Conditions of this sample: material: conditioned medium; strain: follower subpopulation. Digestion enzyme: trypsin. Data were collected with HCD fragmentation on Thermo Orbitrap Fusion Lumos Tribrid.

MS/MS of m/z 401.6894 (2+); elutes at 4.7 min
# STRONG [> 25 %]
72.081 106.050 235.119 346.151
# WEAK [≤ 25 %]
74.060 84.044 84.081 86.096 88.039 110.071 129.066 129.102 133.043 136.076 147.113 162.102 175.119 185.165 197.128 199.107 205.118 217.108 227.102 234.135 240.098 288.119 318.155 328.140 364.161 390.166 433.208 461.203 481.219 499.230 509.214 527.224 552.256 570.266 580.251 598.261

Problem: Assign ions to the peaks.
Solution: 72.081 V immonium, 106.050 y1, 346.151 b3-H2O, 235.119 b2, 227.102 int(PE), 110.071 H immonium, 390.166 int(PEY), 527.224 b4, 509.214 b4-H2O, 88.039 y1-H2O, 364.161 b3, 580.251 b5-H2O, 136.076 Y immonium, 84.044 E-H2O immonium, 199.107 int(PE-CO), 570.266 a5, 461.203 int(PEYA), 598.261 b5, 499.230 a4, 217.108 b2-H2O, 205.118 y2

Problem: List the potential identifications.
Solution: HPEYAVS
ID confidence: 95%

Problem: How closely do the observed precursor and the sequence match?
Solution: With a calculated m/z of 401.6901, the error comes to -1.8 ppm.

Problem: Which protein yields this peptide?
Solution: Albumin (ALB, P02769, Bos taurus), residues 361 to 367.

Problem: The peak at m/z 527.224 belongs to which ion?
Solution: The peak at m/z 527.224 belongs to b4, i.e. the first 4 residues (HPEY), charge 1+.

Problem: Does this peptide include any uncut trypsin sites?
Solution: Missed sites: 0.